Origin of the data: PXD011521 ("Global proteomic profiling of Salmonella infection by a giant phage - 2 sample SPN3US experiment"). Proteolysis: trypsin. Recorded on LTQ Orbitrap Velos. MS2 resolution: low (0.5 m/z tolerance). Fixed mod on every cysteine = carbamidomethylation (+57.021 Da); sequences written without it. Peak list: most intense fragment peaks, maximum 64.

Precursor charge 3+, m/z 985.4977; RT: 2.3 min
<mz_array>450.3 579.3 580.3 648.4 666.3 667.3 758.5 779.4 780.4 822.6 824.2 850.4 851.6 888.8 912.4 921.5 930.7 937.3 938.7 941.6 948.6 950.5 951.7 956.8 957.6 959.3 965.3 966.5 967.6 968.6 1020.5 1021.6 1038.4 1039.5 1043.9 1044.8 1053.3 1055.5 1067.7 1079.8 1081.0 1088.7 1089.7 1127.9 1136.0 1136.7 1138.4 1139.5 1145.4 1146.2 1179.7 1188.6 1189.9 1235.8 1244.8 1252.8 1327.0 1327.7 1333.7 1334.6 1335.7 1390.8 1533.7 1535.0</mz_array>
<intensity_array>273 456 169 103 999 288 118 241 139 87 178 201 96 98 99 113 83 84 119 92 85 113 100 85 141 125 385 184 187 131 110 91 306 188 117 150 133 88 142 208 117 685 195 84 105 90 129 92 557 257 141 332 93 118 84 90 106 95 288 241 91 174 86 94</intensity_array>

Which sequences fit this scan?
#1 LGYNWTDSTPVVSLLETLDALSEFQR - 0.99

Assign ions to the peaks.
y3 450.3; y4 579.3; y5 666.3; y6 779.4; y8 965.3; y17²⁺ 959.3; b8 937.3; b9 1038.4; b12 1333.7; b14 1533.7; b15²⁺ 824.2; b20²⁺ 1088.7; b21²⁺ 1145.4; b22²⁺ 1188.6; b24²⁺ 1327.0; b25²⁺ 1390.8; y5-H2O 648.4; b9-H2O 1020.5; b14-H2O²⁺ 758.5; y7 or b7 850.4; y19²⁺ or b19²⁺ 1053.3; y10 or b22-H2O²⁺ 1179.7; y4+i 580.3; y5+i 667.3; y6+i 780.4; b9-H2O+i 1021.6; b9+i 1039.5; b12+i 1334.6

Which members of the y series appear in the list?
y3, y4, y5, y6, y8 and y17.

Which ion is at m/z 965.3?
m/z 965.3 is y8: the last 8 residues (DALSEFQR), charge 1+.